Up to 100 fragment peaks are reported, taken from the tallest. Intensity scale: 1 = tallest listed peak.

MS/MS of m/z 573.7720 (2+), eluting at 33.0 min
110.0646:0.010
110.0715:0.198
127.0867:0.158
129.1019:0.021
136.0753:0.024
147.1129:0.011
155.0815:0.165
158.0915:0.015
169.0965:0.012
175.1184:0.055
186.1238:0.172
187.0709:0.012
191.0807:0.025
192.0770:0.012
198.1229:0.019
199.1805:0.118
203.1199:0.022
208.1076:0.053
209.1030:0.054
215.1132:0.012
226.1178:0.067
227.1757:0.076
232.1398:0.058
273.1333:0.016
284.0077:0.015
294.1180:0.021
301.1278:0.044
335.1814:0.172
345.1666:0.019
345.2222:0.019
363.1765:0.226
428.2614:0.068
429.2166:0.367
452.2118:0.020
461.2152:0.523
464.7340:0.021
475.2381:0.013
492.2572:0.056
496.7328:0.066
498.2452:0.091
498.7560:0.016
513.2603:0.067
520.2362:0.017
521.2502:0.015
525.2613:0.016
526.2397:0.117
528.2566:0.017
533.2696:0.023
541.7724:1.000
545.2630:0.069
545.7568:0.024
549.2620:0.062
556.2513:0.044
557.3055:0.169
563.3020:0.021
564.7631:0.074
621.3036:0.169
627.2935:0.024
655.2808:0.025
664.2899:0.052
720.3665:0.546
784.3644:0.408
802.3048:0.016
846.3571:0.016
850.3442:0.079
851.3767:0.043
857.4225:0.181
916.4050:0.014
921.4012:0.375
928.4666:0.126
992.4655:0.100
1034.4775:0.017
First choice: GPAHYEM(ox)LGR [0.99]
Modified residues: oxidation on M7 | Molecular formula: C49H75N15O15S | Calculated monoisotopic mass: 1145.5288 Da | Matched intensity: 78% | Bonds covered: 9 of 9 | Protein match: Complement C1q-like protein 4 (C1QL4, Q86Z23) | Taxon: Homo sapiens | Neutral mass: 1145.529 Da | Residues the ladder does not order: none
Fragment ions:
- 175.1184: y(1)
- 232.1398: y(2)
- 345.2222: y(3)
- 492.2572: y(4)
- 621.3036: y(5)
- 784.3644: y(6)
- 461.2152: y(7)++
- 992.4655: y(8)
- 496.7328: y(8)++
- 545.2630: y(9)++
- 155.0815: b(2)
- 226.1178: b(3)
- 363.1765: b(4)
- 526.2397: b(5)
- 655.2808: b(6)
- 158.0915: y(1)-NH3
- 215.1132: y(2)-NH3
- 428.2614: y(4)-CH4SO
- 557.3055: y(5)-CH4SO
- 720.3665: y(6)-CH4SO
- 857.4225: y(7)-CH4SO
- 429.2166: y(7)-CH4SO++
- 452.2118: y(7)-H2O++
- 928.4666: y(8)-CH4SO
- 464.7340: y(8)-CH4SO++
- 513.2603: y(9)-CH4SO++
- 208.1076: b(3)-H2O
- 345.1666: b(4)-H2O
- 127.0867: a(2)
- 198.1229: a(3)
- 335.1814: a(4)
- 498.2452: a(5)
- 541.7724: precursor-CH4SO++
- 564.7631: precursor-H2O++
- 110.0715: imm H
- 136.0753: imm Y

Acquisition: Taxon: Homo sapiens. Enzyme: trypsin. Fragmented using HCD.